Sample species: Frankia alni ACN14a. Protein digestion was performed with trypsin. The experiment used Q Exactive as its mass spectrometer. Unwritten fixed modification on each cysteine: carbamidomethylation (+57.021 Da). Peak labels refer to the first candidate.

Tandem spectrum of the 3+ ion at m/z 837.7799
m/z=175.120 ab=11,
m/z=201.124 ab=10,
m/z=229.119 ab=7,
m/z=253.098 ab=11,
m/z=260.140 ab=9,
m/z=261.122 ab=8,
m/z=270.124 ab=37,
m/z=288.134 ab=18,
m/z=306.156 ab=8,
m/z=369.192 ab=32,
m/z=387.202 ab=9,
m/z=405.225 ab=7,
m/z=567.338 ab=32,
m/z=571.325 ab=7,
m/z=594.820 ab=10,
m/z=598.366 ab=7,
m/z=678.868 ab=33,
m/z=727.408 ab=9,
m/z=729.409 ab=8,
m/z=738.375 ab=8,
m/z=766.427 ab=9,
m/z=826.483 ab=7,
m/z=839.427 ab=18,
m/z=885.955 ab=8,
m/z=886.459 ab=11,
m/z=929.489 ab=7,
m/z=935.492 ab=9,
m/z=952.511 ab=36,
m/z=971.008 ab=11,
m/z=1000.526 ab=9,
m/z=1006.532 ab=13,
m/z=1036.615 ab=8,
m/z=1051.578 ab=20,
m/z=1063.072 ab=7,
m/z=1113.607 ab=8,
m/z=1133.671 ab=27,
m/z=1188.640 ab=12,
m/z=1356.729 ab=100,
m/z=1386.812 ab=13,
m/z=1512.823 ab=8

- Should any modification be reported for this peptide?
  The answer is no.

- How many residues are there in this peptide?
  Residue count: 23.

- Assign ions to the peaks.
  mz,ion
175.120,y(1)
738.375,y(6)
839.427,y(7)
952.511,y(8)
1051.578,y(9)
1188.640,y(10)
594.820,y(10)++
1356.729,y(12)
678.868,y(12)++
1512.823,y(14)
885.955,y(16)++
935.492,y(17)++
971.008,y(18)++
1006.532,y(19)++
1063.072,y(20)++
288.134,b(2)
387.202,b(3)
571.325,b(5)
270.124,b(2)-H2O
369.192,b(3)-H2O
260.140,a(2)
201.124,int. TV
229.119,int. VE
306.156,int. PAH
405.225,int. VPAH
886.459,y(16)++ 13C

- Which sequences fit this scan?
  WTVLAAVEEGVPAHVLTASLYER (secure)

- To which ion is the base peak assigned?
  The annotation at m/z 1356.729 is y(12), which stands for the last 12 residues (PAHVLTASLYER), charge 1+.

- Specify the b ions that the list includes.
  b2, b3 and b5.

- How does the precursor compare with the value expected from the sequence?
  With a calculated m/z of 837.7796, the error comes to +0.4 ppm.

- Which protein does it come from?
  6-phosphogluconate dehydrogenase (gnd, Q0RQF3), residues 286 to 308.